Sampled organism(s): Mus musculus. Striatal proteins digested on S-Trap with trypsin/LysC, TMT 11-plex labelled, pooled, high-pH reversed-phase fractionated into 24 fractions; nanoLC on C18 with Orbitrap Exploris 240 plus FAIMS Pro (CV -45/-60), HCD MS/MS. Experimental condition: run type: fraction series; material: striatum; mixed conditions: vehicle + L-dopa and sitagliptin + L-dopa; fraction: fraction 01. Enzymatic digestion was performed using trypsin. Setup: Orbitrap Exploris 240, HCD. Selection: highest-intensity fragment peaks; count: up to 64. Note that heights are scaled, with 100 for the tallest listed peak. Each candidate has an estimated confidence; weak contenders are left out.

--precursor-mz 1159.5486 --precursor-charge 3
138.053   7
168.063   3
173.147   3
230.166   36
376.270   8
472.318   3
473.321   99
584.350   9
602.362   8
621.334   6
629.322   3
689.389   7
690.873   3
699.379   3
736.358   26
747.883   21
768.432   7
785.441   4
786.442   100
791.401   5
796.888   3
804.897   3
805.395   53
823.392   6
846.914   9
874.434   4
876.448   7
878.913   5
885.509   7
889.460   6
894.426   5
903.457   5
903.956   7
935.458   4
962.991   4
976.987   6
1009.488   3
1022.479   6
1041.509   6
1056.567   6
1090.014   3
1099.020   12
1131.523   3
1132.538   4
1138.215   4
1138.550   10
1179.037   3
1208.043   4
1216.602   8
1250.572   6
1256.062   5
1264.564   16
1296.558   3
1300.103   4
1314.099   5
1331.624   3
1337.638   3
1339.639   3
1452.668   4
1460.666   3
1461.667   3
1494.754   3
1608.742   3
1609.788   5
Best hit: [+229.1629]-YK[+100.0160]DSAQK[+229.1629]DDM[+15.9949]IFEDC[+57.0215]GNVPSEPK[+229.1629] (confidence 0.90)
Modifications: a TMT 6/10/11-plex tag on the N-terminus, succinylation on K2, a TMT 6/10/11-plex tag on K7, oxidation on M10, carbamidomethylation on C15 and a TMT 6/10/11-plex tag on K23 | Chemical formula: C141[13C]12H237N32[15N]3O52S2 | Error: -14.1 ppm | Backbone bonds with an ion: 19 of 22 | Organism: Mus musculus | Observed mass: 3475.624 Da
Fragment matches:
138.053   7 = ?
168.063   3 = ?
173.147   3 = ?
230.166   36 = whole tag
376.270   8 = y1
472.318   3 = ?
473.321   99 = y2
584.350   9 = y3-H2O
602.362   8 = y3
621.334   6 = b2
629.322   3 = ?
689.389   7 = y4
690.873   3 = ?
699.379   3 = ?
736.358   26 = b3
747.883   21 = b8++
768.432   7 = y5-H2O
785.441   4 = ?
786.442   100 = y5
791.401   5 = ?
796.888   3 = b9-NH3++
804.897   3 = ?
805.395   53 = b9++
823.392   6 = b4
846.914   9 = ?
874.434   4 = ?
876.448   7 = ?
878.913   5 = b10++
885.509   7 = y6
889.460   6 = ?
894.426   5 = b5
903.457   5 = ?
903.956   7 = ?
935.458   4 = b11++
962.991   4 = ?
976.987   6 = ?
1009.488   3 = ?
1022.479   6 = b6
1041.509   6 = ?
1056.567   6 = y8
1090.014   3 = ?
1099.020   12 = ?
1131.523   3 = ?
1132.538   4 = ?
1138.215   4 = parent-CH4SO+++
1138.550   10 = parent-CH4SO+++ 13C
1179.037   3 = ?
1208.043   4 = ?
1216.602   8 = y9
1250.572   6 = ?
1256.062   5 = ?
1264.564   16 = ?
1296.558   3 = b17++
1300.103   4 = ?
1314.099   5 = ?
1331.624   3 = y10
1337.638   3 = ?
1339.639   3 = ?
1452.668   4 = ?
1460.666   3 = y11
1461.667   3 = y11 13C
1494.754   3 = b8
1608.742   3 = ?
1609.788   5 = b9